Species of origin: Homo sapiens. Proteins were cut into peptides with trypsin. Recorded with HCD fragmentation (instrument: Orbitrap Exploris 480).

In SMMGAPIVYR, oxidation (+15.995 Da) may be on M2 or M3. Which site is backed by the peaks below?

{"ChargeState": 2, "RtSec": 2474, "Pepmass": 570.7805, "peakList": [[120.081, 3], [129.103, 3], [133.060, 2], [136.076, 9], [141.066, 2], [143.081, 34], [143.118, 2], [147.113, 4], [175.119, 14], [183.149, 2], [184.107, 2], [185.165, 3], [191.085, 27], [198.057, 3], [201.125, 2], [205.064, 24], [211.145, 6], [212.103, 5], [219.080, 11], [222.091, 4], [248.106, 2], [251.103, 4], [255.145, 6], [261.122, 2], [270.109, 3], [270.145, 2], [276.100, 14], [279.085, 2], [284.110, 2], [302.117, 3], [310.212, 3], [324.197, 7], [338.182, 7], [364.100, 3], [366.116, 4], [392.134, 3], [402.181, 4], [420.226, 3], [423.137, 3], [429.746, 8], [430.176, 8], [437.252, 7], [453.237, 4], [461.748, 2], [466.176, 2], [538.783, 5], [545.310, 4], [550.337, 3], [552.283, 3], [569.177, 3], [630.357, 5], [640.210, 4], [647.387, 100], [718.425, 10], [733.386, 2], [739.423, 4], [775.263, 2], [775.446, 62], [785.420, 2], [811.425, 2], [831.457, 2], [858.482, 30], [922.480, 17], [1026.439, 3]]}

Assigned site M3: SMM[Oxidation]GAPIVYR. M3, not M2, is consistent with b2 at 219.080, y8²⁺ at 461.748 and y8 at 922.480.

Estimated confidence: 99%
Marked peaks: 175.119 [y1 +R] | 338.182 [y2 +Y] | 437.252 [y3 +V] | 550.337 [y4 +I] | 647.387 [y5 +P] | 324.197 [y5²⁺] | 718.425 [y6 +A] | 775.446 [y7 +G] | 922.480 [y8 +M[Oxidation]] | 461.748 [y8²⁺] | 219.080 [b2 +SM] | 366.116 [b3 +M[Oxidation]] | 423.137 [b4 +G] | 420.226 [y3-NH3] | 630.357 [y5-NH3] | 858.482 [y8-CH4SO] | 429.746 [y8-CH4SO²⁺] | 302.117 [b3-CH4SO] | 430.176 [b5-CH4SO] | 191.085 [a2] | 538.783 [prec-CH4SO²⁺] | 183.149 [PI-CO internal] | 205.064 [M[Oxidation]G internal] | 211.145 [PI internal] | 276.100 [M[Oxidation]GA internal] | 279.085 [MM[Oxidation] internal] | 310.212 [PIV internal] | 136.076 [immonium Y]